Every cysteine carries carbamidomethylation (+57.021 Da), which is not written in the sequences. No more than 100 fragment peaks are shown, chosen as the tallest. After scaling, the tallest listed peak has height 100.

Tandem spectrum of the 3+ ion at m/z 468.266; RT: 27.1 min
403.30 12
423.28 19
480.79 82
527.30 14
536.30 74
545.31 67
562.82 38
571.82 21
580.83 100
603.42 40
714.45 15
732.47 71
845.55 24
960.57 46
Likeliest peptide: ELAEDIESLKKK (99%)
Monoisotopic mass: 1401.7715 Da
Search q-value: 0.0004
Residues whose order the peaks leave open: E1-L2, S8-L9
Peak labels: y10++ = 580.83, y8++ = 480.79, y9-H2O++ = 536.30, y6 = 732.47, y9++ = 545.31, y8 = 960.57, y5 = 603.42, y7 = 845.55, y10-H2O++ = 571.82, y6-H2O = 714.45, y3 = 403.30

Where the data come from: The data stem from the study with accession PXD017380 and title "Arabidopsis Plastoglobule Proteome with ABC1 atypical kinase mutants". Sample from Arabidopsis thaliana. The sample: strain: Col-0; time: 2.5 weeks growth; medium: soil, 16 hour photoperiod. Digestion protease: trypsin. Spectrometer: Q Exactive.